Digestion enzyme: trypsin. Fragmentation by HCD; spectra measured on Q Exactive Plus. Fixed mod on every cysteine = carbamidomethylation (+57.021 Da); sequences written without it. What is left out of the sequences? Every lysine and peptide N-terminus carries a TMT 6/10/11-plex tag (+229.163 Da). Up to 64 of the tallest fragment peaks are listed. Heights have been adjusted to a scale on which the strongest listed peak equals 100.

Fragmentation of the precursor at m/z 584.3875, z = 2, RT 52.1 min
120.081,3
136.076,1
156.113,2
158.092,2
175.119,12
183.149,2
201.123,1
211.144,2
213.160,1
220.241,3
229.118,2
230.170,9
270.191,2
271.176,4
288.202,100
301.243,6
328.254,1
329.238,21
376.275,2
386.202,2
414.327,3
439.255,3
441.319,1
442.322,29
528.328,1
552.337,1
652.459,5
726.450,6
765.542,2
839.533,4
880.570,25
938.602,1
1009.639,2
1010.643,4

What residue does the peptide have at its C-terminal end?
Arginine (R)

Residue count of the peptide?
It has 8 residues.

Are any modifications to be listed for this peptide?
No modifications to list.

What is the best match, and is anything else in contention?
VIPIIDLR, 0.99

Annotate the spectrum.
| m/z | ion |
|---|---|
| 175.119 | y1+ |
| 288.202 | y2+ |
| 726.450 | y6+ |
| 839.533 | y7+ |
| 329.238 | b1+ |
| 442.322 | b2+ |
| 652.459 | b4+ |
| 765.542 | b5+ |
| 880.570 | b6+ |
| 158.092 | y1-NH3+ |
| 270.191 | y2-H2O+ |
| 271.176 | y2-NH3+ |
| 386.202 | y3-NH3+ |
| 301.243 | a1+ |
| 414.327 | a2+ |
| 183.149 | int(IP-CO) |
| 201.123 | int(ID-CO) |
| 211.144 | int(IP) |
| 229.118 | int(ID) |
| 439.255 | int(PIID) |
| 552.337 | int(PIIDL) |
| 230.170 | cleaved tag |

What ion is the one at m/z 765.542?
m/z 765.542: b5+, the first 5 residues (VIPII), charge 1+.

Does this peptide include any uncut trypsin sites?
None present.